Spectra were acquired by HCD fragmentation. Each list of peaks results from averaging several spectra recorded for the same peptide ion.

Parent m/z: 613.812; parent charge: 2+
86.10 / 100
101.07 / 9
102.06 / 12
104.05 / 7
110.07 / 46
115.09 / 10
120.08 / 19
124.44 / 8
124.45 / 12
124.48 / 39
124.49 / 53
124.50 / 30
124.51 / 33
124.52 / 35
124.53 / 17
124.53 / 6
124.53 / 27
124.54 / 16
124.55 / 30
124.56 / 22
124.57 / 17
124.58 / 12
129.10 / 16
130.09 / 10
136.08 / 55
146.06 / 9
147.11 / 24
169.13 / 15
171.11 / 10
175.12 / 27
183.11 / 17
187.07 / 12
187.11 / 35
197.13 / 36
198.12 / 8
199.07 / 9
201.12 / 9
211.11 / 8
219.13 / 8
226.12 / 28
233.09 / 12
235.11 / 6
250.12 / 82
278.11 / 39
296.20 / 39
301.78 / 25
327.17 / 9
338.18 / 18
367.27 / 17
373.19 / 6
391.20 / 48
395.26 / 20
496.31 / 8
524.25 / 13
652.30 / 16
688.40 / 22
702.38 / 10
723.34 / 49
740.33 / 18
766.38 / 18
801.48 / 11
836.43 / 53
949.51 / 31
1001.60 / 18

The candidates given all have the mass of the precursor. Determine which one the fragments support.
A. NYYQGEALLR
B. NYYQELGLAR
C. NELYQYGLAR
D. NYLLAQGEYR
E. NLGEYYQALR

Answer: D
Totals of matched b and y ions: 3 for A, 3 for B, 1 for C, 9 for D and 2 for E.

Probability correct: 99%
Fragment assignments: {"86.10": "imm L/I", "250.12": "a2", "136.08": "imm Y", "836.43": "y7", "723.34": "y6", "391.20": "b3", "278.11": "b2", "949.51": "y8", "175.12": "y1", "338.18": "y2", "652.30": "y5", "524.25": "y4", "102.06": "imm E", "101.07": "imm Q", "373.19": "b3-H2O"}